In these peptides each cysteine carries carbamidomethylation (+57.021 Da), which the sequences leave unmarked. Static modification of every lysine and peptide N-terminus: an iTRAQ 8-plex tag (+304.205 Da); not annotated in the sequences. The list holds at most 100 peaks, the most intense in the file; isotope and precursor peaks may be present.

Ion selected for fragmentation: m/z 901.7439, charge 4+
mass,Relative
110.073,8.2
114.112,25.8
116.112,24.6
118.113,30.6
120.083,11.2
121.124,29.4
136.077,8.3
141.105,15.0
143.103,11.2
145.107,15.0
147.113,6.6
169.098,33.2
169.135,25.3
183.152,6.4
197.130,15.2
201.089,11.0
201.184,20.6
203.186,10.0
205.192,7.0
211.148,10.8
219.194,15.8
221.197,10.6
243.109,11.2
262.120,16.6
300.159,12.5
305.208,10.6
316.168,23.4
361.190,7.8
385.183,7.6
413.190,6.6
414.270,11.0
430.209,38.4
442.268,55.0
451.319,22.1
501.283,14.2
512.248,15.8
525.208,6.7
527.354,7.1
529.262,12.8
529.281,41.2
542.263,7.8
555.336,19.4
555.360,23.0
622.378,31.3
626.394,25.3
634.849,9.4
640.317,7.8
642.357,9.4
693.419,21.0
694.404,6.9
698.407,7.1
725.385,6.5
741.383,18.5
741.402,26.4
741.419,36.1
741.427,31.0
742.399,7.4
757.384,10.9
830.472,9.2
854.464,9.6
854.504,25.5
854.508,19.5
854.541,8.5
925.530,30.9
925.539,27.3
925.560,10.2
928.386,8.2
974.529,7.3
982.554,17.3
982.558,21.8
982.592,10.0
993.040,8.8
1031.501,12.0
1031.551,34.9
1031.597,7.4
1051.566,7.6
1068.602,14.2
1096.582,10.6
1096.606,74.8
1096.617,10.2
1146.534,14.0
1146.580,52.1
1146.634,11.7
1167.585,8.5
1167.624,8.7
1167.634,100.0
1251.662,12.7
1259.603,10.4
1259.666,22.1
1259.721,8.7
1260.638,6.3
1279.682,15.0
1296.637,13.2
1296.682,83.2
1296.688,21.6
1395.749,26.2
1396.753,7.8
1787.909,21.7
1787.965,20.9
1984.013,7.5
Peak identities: y_1 = 451.319, y_3 = 622.378, y_4 = 693.419, y_5 = 830.472, y_7 = 974.529, y_8 = 1031.551, b_1 = 442.268, b_2 = 555.360, b_3 = 626.394, b_4 = 741.419, b_5 = 854.504, b_6 = 925.539, b_7 = 982.558, b_8 = 1096.606, b_9 = 1167.634, b_10 = 1296.688, b_11 = 1395.749, a_1 = 414.270, a_2 = 527.354, a_8 = 1068.602, AGN internal = 243.109, PAF internal = 316.168, PAFN internal = 430.209, PAFNVI internal = 642.357, immonium H = 110.073, reporter = 114.112, reporter = 116.112, reporter = 118.113, b_11 isotope = 1396.753
Leading candidate: HIADLAGNAEVILPVPAFNVINGGSHAGNK
Confidence: confident
Mods: only the fixed ones
Elemental formula: C147[13C]14H259N45[15N]2O46
Matched intensity: 42%
Protein: phosphopyruvate hydratase (ENO1, A0ABI8AHC4)
Position in protein: 133-162

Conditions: Sample origin: Felis catus. Sample details: time: 7 days post-infection. Peptides were produced with trypsin as the protease. The peptides were measured on TripleTOF 5600.